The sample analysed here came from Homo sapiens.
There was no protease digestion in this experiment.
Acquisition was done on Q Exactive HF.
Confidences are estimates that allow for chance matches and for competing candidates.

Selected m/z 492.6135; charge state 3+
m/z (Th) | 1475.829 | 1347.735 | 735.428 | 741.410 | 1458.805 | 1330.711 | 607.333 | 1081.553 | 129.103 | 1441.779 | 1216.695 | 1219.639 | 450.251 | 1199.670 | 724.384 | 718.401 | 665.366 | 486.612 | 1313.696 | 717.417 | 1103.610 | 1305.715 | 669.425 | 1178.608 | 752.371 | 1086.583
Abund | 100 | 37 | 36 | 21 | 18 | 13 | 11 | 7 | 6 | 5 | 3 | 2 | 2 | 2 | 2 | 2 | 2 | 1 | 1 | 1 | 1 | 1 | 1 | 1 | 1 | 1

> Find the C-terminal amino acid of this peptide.
The residue is lysine (K).

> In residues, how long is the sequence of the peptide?
The peptide has 11 residues.

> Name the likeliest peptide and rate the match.
KMLPRDERRFK, confident

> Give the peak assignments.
{"129.103": "y1-H2O", "486.612": "precursor-H2O 3+", "665.366": "b10 2+", "717.417": "y5-H2O", "718.401": "y5-NH3", "724.384": "b6-NH3", "735.428": "y5", "741.410": "b6", "1086.583": "y8-NH3", "1103.610": "y8", "1199.670": "y9-NH3", "1216.695": "y9", "1330.711": "y10-NH3", "1347.735": "y10", "1475.829": "precursor"}

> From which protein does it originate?
Reticulocalbin-1 (RCN1, Q15293), residues 166 to 176.

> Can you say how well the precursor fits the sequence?
Since the calculated m/z is 492.6136, the error works out to -0.3 ppm.